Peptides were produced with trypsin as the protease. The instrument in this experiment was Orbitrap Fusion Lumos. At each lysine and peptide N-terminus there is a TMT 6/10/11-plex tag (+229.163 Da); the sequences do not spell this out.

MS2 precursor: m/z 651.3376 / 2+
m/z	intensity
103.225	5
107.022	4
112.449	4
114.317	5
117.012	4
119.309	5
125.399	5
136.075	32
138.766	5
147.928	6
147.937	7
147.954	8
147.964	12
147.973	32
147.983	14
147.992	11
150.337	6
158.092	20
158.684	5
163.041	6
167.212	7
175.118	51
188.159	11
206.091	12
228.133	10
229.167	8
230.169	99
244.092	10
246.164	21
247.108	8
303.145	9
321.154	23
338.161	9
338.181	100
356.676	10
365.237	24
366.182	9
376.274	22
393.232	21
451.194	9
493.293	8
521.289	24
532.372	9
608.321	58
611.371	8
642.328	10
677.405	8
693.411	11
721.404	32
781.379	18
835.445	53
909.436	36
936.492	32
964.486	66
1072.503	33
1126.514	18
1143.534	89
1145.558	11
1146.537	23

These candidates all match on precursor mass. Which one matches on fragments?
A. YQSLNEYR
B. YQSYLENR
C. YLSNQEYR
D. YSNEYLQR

It's A: YQSLNEYR.

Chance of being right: 0.99
What each peak is:
175.118 → y1 +R
338.181 → y2 +Y
781.379 → y6
909.436 → y7 +Q
393.232 → b1 +Y
521.289 → b2 +Q
608.321 → b3 +S
721.404 → b4 +L
835.445 → b5 +N
964.486 → b6 +E
158.092 → y1-NH3
321.154 → y2-NH3
365.237 → a1
493.293 → a2
693.411 → a4
936.492 → a6
642.328 → prec-H2O++
228.133 → internal LN
244.092 → internal NE
136.075 → imm. Y
230.169 → whole tag